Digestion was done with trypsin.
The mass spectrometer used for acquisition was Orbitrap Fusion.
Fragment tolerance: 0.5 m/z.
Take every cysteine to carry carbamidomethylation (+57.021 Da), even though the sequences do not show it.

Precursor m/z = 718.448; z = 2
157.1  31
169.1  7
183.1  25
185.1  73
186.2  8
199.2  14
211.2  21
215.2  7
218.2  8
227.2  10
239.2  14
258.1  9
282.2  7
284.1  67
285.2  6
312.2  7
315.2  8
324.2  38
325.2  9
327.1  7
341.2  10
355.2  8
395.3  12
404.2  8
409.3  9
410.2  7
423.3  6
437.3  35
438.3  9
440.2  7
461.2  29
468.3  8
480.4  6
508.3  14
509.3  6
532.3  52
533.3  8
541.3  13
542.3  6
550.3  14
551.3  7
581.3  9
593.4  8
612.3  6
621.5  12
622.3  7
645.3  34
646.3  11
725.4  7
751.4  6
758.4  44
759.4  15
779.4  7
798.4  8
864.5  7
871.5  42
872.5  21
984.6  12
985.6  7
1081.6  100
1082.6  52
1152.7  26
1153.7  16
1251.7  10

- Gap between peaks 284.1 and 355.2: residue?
  The match is alanine (A): gap 71.1, residue mass 71.0.

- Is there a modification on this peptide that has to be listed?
  Negative.

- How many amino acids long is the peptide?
  It has 15 residues.

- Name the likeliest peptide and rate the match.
  ALVAPILLIAGGEAK - high

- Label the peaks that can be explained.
  y2 218.2; y4 404.2; y5 461.2; y6 532.3; y7 645.3; y8 758.4; y9 871.5; y10 984.6; y11 1081.6; y11 2+ 541.3; y12 1152.7; y13 1251.7; b2 185.1; b3 284.1; b4 355.2; a2 157.1; a4 327.1; y6 13C 533.3; y7 13C 646.3; y8 13C 759.4; y9 13C 872.5; y10 13C 985.6; y11 13C 1082.6; y12 13C 1153.7

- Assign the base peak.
  m/z 1081.6 is due to y11, that is, the last 11 residues (PILLIAGGEAK), charge 1+.